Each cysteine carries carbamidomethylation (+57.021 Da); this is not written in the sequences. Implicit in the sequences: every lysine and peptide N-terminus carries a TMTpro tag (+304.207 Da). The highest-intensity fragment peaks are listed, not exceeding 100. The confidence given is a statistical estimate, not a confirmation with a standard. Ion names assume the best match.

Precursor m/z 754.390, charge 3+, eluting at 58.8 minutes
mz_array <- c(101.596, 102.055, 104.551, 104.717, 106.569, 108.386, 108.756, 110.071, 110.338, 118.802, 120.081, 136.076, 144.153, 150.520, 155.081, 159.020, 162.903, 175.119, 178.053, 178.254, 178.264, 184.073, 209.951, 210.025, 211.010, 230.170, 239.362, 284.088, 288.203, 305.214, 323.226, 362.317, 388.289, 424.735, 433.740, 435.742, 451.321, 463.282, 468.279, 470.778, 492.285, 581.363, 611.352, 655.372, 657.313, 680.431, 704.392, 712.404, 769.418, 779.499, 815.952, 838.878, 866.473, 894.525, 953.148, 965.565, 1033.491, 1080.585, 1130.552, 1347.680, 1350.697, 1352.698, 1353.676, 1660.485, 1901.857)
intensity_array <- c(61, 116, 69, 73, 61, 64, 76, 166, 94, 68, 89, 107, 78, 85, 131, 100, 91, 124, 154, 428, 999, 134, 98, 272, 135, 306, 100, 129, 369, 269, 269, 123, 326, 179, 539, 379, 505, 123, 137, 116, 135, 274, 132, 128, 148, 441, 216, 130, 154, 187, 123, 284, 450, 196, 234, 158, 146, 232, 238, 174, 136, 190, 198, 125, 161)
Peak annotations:
m/z 451.321: y1 +K
m/z 611.352: y2 +C
m/z 712.404: y3 +T
m/z 769.418: y4 +G
m/z 866.473: y5 +P
m/z 433.740: y5^2
m/z 468.279: b1 +Y
m/z 581.363: b2 +L
m/z 680.431: b3 +V
m/z 779.499: b4 +V
m/z 894.525: b5 +N[+0.9840]
m/z 965.565: b6 +A
m/z 1080.585: b7 +D
m/z 424.735: y5-H2O^2
m/z 102.055: imm E
m/z 136.076: imm Y
m/z 305.214: intact tag
Call: YLVVN[+0.9840]ADEGEPGTCK - near certain
Share of listed intensity explained: 33%; Bond coverage: 12 of 14; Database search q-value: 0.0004; Species: Mus musculus; Measured neutral mass: 2260.148 Da; Residues whose order the peaks leave open: E8-E10

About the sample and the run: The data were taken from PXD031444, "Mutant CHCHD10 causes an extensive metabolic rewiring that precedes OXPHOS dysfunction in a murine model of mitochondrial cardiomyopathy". This sample is of Mus musculus origin. Sample details: material: heart. Digested with trypsin. These are HCD spectra acquired on Orbitrap Fusion Lumos.